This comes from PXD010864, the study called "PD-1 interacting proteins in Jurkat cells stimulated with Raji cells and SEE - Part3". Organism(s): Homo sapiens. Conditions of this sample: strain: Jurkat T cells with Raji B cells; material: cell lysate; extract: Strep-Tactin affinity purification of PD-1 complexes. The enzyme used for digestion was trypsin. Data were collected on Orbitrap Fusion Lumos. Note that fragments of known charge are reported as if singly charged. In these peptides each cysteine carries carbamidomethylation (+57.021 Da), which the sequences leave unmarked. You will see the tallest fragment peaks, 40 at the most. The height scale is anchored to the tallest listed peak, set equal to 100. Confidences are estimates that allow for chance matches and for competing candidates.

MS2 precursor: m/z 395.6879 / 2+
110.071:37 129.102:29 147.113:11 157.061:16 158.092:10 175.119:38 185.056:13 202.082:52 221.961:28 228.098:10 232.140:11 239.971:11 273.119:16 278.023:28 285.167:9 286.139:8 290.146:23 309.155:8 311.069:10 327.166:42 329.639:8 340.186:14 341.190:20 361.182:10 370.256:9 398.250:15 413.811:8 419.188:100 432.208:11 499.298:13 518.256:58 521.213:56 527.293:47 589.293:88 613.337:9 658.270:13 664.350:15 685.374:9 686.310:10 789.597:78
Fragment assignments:
175.12: y(1)
290.15: y(2)
419.19: y(3)
518.26: y(4)
589.29: y(5)
202.08: b(2)
273.12: b(3)
158.09: y(1)-NH3
686.31: y(6)-NH3
185.06: b(2)-NH3
ID: SNAVEDR
Chance of being right: 0.99
Next best: -
Calculated monoisotopic mass: 789.3617 Da | Share of listed intensity explained: 41% | From protein: CUGBP Elav-like family member 2 (CELF2, O95319) | Protein positions: 126-132 | Species: Homo sapiens | Precursor neutral mass: 789.361 Da